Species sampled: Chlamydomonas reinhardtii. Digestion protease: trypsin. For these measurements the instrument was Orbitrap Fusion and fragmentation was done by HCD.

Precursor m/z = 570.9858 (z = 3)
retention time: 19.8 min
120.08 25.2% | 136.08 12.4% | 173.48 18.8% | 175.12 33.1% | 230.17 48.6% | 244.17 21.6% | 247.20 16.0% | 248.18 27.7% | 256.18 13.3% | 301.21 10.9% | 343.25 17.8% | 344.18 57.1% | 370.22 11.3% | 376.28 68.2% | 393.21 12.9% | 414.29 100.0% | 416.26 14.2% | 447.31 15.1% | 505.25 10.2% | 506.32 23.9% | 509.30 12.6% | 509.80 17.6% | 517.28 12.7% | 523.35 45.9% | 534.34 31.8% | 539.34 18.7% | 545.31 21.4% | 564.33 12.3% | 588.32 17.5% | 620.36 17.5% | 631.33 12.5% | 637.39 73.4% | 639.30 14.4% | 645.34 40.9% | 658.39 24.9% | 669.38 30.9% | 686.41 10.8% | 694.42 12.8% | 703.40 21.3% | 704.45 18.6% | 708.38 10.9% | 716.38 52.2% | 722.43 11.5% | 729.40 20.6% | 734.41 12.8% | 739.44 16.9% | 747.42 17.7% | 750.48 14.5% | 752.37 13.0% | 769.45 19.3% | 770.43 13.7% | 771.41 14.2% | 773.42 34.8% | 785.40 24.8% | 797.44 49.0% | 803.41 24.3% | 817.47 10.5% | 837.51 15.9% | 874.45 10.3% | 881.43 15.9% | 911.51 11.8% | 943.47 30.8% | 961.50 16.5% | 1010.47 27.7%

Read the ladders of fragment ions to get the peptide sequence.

The precursor sits at m/z 570.9858 with charge 3+, so the neutral mass is 1709.936 Da.

y-ion series, C-terminus onward, starting at 19.018 (water plus a proton):
y1 376.28: +357.26 = K(+229.16)
y2 523.35: +147.07 = F
y3 637.39: +114.04 = N
y4 750.48: +113.09 = L/I
y5 837.51: +87.03 = S
Between the last y ion and the whole peptide (MH+): 873.43 = a stretch of undetermined residues

b ladder from the N-terminus, baseline proton = 1.007:
b? 517.28: +516.27 = a gap, perhaps T + W, after taking off the terminal +229.16
b? 588.32: +71.04 = A
b? 645.34: +57.02 = G
b? 716.38: +71.04 = A
b? 803.41: +87.03 = S
b? 874.45: +71.04 = A

Together the steps give [516.27 Da]AGASASLNFK[TMT6plex], with each open stretch written as its mass. L is written for L/I.

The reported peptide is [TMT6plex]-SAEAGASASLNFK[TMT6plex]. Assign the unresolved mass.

516.27: [TMT6plex]-SAE, 516.275 by calculation
The peptide's calculated mass is 1709.935 Da.

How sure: secure, 98%
Matched peaks: y1 +K[TMT6plex] (376.28) | y2 +F (523.35) | y3 +N (637.39) | y4 +L (750.48) | y5 +S (837.51) | b3 +[TMT6plex]-SAE (517.28) | b4 +A (588.32) | b5 +G (645.34) | b6 +A (716.38) | b7 +S (803.41) | b8 +A (874.45) | y2-NH3 (506.32) | y3-NH3 (620.36) | b7-H2O (785.40) | b9-H2O (943.47) | F immonium (120.08) | cleaved tag (230.17)